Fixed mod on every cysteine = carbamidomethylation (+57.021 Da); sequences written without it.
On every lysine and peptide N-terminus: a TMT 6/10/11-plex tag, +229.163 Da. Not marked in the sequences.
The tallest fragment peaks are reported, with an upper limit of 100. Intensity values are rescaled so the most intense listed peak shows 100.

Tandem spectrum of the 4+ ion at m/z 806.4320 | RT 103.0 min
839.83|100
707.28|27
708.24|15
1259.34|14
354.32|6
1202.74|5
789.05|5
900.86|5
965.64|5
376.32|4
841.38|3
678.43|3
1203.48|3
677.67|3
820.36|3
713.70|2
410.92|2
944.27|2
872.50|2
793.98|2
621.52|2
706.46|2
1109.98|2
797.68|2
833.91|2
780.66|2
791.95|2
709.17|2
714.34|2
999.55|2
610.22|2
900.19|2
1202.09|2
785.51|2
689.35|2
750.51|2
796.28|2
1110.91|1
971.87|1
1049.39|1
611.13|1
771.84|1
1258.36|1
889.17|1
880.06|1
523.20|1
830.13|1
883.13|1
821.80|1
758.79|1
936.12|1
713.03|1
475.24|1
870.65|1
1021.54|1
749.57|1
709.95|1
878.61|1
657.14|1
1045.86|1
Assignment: LVRPGDINFLACTLECEGQLPSFK - probable
Mods: only the fixed ones | Elemental formula: C138[13C]8H234N34[15N]2O41S2 | Calculated mass: 3221.6983 Da | Precursor mass error: +0.2 ppm | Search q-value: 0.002 | Protein: Proenkephalin-A (Penk, P22005) | Position in protein: 37-60 | Taxon: Mus musculus
Marked peaks: 354.32 y4²⁺, 376.32 y1, 410.92 y5²⁺, 621.52 b9²⁺, 707.28 y4, 708.24 y4 iso1, 820.36 y5

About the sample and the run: Sample organism: Mus musculus. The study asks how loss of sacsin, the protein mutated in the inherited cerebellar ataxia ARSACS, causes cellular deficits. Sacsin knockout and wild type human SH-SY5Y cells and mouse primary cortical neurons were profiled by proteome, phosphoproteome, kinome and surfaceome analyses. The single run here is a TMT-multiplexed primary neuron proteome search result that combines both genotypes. Digested with trypsin. Fragmentation technique: CID. Expect fragment mass errors of up to 0.5 m/z.